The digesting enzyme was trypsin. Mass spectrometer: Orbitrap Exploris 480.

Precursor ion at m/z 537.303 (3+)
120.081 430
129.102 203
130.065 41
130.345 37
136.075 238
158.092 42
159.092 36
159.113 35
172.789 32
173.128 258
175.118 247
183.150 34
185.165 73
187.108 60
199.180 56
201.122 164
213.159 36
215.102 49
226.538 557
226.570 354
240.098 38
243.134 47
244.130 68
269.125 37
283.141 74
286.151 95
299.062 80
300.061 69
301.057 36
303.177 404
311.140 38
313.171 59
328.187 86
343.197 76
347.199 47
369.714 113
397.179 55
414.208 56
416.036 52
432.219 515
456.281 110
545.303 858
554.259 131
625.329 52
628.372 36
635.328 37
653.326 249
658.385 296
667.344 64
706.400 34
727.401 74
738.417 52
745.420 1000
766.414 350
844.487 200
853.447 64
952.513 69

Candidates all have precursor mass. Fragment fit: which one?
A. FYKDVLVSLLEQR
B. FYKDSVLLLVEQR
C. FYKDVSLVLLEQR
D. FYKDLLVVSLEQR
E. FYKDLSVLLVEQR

Which one? A, FYKDVLVSLLEQR.

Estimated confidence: 0.99
Identified fragments:
175.118	y1 +R
303.177	y2 +Q
432.219	y3 +E
545.303	y4 +L
658.385	y5 +L
745.420	y6 +S
844.487	y7 +V
311.140	b2 +FY
554.259	b4 +KD
653.326	b5 +V
766.414	b6 +L
952.513	b8 +VS
158.092	y1-NH3
286.151	y2-NH3
414.208	y3-H2O
727.401	y6-H2O
283.141	a2
625.329	a5
738.417	a6
159.113	int. VS-CO
173.128	int. SL-CO
185.165	int. VL-CO
187.108	int. VS
201.122	int. SL
213.159	int. VL
215.102	int. DV
243.134	int. LE
244.130	int. KD
328.187	int. DVL
343.197	int. KDV
456.281	int. KDVL
120.081	imm. F
136.075	imm. Y